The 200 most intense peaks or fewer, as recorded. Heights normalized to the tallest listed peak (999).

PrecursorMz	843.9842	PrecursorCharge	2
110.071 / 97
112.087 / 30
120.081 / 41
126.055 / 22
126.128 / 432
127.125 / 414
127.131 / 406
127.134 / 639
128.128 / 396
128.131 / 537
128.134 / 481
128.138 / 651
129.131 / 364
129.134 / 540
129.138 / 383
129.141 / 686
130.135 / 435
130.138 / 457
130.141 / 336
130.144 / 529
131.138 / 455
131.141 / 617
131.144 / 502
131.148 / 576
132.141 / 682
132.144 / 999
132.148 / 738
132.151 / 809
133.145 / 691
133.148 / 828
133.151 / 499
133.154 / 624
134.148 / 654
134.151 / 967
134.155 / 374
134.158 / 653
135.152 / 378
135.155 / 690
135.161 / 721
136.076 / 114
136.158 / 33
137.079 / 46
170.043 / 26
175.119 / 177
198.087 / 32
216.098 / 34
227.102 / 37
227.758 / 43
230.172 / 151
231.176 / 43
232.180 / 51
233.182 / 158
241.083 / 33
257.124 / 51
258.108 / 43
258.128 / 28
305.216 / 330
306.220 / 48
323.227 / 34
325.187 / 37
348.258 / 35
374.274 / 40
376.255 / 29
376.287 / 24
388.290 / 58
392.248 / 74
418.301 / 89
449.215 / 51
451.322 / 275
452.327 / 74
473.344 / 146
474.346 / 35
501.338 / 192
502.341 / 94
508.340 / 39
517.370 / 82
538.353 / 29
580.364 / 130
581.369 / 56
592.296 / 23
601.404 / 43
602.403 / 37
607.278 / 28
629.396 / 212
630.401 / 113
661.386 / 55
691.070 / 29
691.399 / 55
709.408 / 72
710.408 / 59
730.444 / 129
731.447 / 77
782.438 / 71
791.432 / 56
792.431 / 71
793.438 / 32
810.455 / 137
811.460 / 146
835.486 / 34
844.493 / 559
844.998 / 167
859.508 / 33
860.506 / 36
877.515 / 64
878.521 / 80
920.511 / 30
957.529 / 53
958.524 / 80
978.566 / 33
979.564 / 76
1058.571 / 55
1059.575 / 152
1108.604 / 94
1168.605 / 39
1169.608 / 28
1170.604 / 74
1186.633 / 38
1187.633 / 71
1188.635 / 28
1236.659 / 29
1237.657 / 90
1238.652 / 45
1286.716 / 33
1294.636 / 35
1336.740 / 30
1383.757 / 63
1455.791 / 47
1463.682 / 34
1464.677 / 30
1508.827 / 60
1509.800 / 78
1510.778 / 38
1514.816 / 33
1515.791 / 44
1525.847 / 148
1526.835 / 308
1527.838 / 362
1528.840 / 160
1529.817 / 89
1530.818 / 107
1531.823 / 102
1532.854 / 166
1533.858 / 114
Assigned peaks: y1+ +K(tmtpro) (451.322); y2+ +E (580.364); y3+ +E (709.408); y4+ +T (810.455); y5+ +F (957.529); y6+ +T (1058.571); y7+ +Q (1186.633); b2+ +(tmtpro)-PV (501.338); b3+ +Q (629.396); b4+ +T (730.444); b5+ +F (877.515); b6+ +T (978.566); b8+ +EE (1236.659); y3-H2O+ (691.399); y7-H2O+ (1168.605); b5-H2O+ (859.508); a1+ (374.274); a2+ (473.344); a3+ (601.404); prec-NH3++ (835.486); imm(F) (120.081); intact tag (305.216); tag reporter (126.128); tag reporter (127.125); tag reporter (127.131); tag reporter (127.134); tag reporter (128.128); tag reporter (128.131); tag reporter (128.134); tag reporter (128.138); tag reporter (129.131); tag reporter (129.134); tag reporter (129.138); tag reporter (129.141); tag reporter (130.135); tag reporter (130.138); tag reporter (130.141); tag reporter (130.144); tag reporter (131.138); tag reporter (131.141); tag reporter (131.144); tag reporter (131.148); tag reporter (132.141); tag reporter (132.144); tag reporter (132.148); tag reporter (132.151); tag reporter (133.145); tag reporter (133.148); tag reporter (133.151); tag reporter (133.154); tag reporter (134.148); tag reporter (134.151); tag reporter (134.155); tag reporter (134.158); tag reporter (135.152); tag reporter (135.155); tag reporter (135.161); tag reporter 13C (136.158); intact tag 13C (306.220); y1+ 13C (452.327); a2+ 13C (474.346); b2+ 13C (502.341); y2+ 13C (581.369); b3+ 13C (630.401); y3+ 13C (710.408); b4+ 13C (731.447); b5-H2O+ 13C (860.506); y7-H2O+ 13C (1169.608)
Peptide call: (tmtpro)-PVQTFTEEK(tmtpro) (99%)
Mods: a TMTpro tag on the N-terminus and a TMTpro tag on K9 | Molecular formula: C64[13C]14H125N13[15N]4O23 | Theoretical neutral mass: 1685.9485 Da | Precursor error: +3.1 ppm | Explained intensity: 79% | Backbone bonds with an ion: 7 of 8 | From protein: Tropomodulin-3 (TMOD3, Q9NYL9) | Species: Homo sapiens | Residues the ladder does not order: P1-V2

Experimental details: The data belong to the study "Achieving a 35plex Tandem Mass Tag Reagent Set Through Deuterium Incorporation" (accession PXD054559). Taxon: Homo sapiens. Conditions of this sample: material: cells. The digest was prepared with trypsin. Ions fragmented via HCD.